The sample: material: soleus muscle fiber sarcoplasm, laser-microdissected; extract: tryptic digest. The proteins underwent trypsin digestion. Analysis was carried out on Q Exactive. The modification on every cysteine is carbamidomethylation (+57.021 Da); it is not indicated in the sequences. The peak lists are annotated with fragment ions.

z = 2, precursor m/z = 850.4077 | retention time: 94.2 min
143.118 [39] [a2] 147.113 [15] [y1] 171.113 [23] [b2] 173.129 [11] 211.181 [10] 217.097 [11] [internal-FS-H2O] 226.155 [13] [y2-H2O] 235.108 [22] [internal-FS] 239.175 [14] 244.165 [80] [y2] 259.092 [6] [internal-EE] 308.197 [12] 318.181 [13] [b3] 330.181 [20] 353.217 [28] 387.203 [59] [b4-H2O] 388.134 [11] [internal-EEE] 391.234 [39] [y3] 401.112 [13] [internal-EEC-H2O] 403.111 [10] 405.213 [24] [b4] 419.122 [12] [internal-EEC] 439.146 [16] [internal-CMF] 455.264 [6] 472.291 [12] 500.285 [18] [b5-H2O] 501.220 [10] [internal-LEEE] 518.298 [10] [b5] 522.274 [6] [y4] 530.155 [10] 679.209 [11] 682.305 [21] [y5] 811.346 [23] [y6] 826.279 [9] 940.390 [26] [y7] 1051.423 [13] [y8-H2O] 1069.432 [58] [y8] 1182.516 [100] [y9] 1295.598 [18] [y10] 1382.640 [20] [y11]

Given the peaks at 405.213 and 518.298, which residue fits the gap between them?
The residue matching the gap of 113.085 is leucine or isoleucine (L/I), residue mass 113.084.

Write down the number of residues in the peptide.
14 amino acid residues.

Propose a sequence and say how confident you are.
1. GIFSILEEECMFPK, 0.99

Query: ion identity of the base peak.
At m/z 1182.516 the ion is y9, which denotes the last 9 residues (LEEECMFPK), charge 1+.